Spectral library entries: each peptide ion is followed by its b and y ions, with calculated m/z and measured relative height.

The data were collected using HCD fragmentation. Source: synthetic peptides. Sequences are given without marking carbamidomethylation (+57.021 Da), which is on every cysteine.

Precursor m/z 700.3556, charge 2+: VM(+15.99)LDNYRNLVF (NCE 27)
* 166.086:100 (y1)
* 247.111:89 (b2)
* 265.155:23 (y2)
* 360.195:12 (b3)
* 454.718:3 (b7++)
* 475.222:7 (b4)
* 511.740:77 (b8++)
* 568.282:89 (b9++)
* 577.304:2 (y9++)
* 589.265:3 (b5)
* 617.816:10 (b10++)
* 648.383:8 (y5)
* 650.821:1 (y10++)
* 752.328:1 (b6)
* 811.446:6 (y6)
* 908.429:4 (b7)
* 925.489:12 (y7)
* 1022.472:12 (b8)
* 1040.516:20 (y8)
* 1135.556:25 (b9)
* 1153.600:51 (y9)
* 1234.625:5 (b10)
* 1300.635:2 (y10)

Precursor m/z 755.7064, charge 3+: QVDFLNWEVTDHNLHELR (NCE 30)
* 175.119:43 (y1)
* 228.134:42 (b2)
* 288.203:52 (y2)
* 417.246:9 (y3)
* 459.749:26 (y7++)
* 554.305:50 (y4)
* 567.786:35 (y9++)
* 617.320:26 (y10++)
* 681.842:40 (y11++)
* 774.881:64 (y12++)
* 781.432:30 (y6)
* 831.903:95 (y13++)
* 888.445:74 (y14++)
* 918.490:45 (y7)
* 961.979:15 (y15++)
* 1019.492:100 (y16++)
* 1033.517:26 (y8)
* 1134.565:49 (y9)
* 1233.633:15 (y10)
* 1362.676:12 (y11)

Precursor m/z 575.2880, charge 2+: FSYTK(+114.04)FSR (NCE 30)
* 175.119:10 (y1)
* 235.108:34 (b2)
* 262.151:18 (y2)
* 326.182:4 (y4++)
* 376.706:17 (y5++)
* 398.171:2 (b3)
* 409.219:38 (y3)
* 458.238:53 (y6++)
* 499.219:4 (b4)
* 501.754:18 (y7++)
* 651.357:55 (y4)
* 741.357:5 (b5)
* 752.405:100 (y5)
* 888.425:2 (b6)
* 915.468:91 (y6)
* 1002.500:59 (y7)

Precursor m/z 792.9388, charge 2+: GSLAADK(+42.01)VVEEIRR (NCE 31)
* 175.119:20 (y1)
* 258.145:9 (b3)
* 329.182:9 (b4)
* 400.219:2 (b5)
* 444.304:2 (y3)
* 535.819:100 (y8++)
* 573.347:6 (y4)
* 593.333:6 (y9++)
* 628.852:6 (y10++)
* 664.370:8 (y11++)
* 685.352:12 (b7)
* 702.389:3 (y5)
* 720.912:6 (y12++)
* 784.420:25 (b8)
* 801.458:6 (y6)
* 883.488:10 (b9)
* 900.526:9 (y7)
* 1070.632:2 (y8)
* 1185.659:3 (y9)
* 1410.759:6 (b13)

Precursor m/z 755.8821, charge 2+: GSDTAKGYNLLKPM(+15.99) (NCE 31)
* 145.061:1 (b2)
* 166.053:6 (y1)
* 260.088:2 (b3)
* 263.106:100 (y2)
* 361.135:5 (b4)
* 391.201:15 (y3)
* 432.173:6 (b5)
* 504.285:4 (y4)
* 540.299:5 (y9++)
* 560.267:2 (b6)
* 575.818:2 (y10++)
* 617.289:4 (b7)
* 626.342:2 (y11++)
* 673.359:5 (b13++)
* 683.855:2 (y12++)
* 731.412:2 (y6)
* 780.352:5 (b8)
* 951.497:10 (y8)
* 1007.479:7 (b10)
* 1079.592:4 (y9)
* 1120.563:12 (b11)
* 1248.658:14 (b12)

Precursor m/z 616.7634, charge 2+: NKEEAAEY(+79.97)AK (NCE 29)
* 147.113:8 (y1)
* 243.145:38 (b2)
* 372.188:27 (b3)
* 461.180:13 (y3)
* 501.230:12 (b4)
* 559.742:52 (y9++)
* 572.267:9 (b5)
* 590.222:23 (y4)
* 661.259:50 (y5)
* 732.296:50 (y6)
* 772.347:9 (b7)
* 861.339:69 (y7)
* 990.382:100 (y8)

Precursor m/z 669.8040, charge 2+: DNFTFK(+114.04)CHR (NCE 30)
* 175.119:27 (y1)
* 230.077:83 (b2)
* 312.178:18 (y2)
* 357.677:3 (y4++)
* 377.146:18 (b3)
* 431.211:14 (y5++)
* 472.209:42 (y3)
* 478.193:10 (b4)
* 481.735:31 (y6++)
* 555.269:47 (y7++)
* 612.291:19 (y8++)
* 625.262:2 (b5)
* 714.346:56 (y4)
* 861.415:77 (y5)
* 867.400:3 (b6)
* 962.463:100 (y6)
* 1109.531:22 (y7)
* 1164.489:4 (b8)